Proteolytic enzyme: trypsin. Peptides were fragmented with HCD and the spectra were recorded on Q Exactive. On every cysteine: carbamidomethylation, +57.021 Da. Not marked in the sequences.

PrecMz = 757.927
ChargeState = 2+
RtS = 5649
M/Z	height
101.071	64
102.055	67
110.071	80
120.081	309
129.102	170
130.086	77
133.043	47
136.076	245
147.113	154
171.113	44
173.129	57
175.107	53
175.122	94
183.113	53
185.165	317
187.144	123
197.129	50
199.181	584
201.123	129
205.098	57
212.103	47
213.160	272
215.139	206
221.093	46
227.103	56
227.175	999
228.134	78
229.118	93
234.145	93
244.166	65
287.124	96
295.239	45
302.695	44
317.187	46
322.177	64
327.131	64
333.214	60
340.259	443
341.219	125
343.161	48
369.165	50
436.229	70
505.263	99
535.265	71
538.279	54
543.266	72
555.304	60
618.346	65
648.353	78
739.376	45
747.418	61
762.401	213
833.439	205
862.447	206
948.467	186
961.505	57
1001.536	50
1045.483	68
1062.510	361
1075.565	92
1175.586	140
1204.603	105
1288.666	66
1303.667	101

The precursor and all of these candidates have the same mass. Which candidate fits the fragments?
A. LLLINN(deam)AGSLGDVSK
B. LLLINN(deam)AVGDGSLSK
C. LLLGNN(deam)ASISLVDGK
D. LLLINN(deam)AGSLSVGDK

Candidate A.

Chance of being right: 98%
Assigned peaks: 147.113 is y1, 234.145 is y2, 333.214 is y3, 505.263 is y5, 618.346 is y6, 762.401 is y8, 833.439 is y9, 948.467 is y10, 1062.510 is y11, 1175.586 is y12, 1288.666 is y13, 227.175 is b2, 340.259 is b3, 129.102 is y1-H2O, 130.086 is y1-NH3, 1045.483 is y11-NH3, 199.181 is a2, 171.113 is LG internal, 173.129 is SL-CO internal, 183.113 is SL-H2O internal, 201.123 is SL internal, 228.134 is IN internal, 341.219 is LIN internal, 343.161 is INN(deam) internal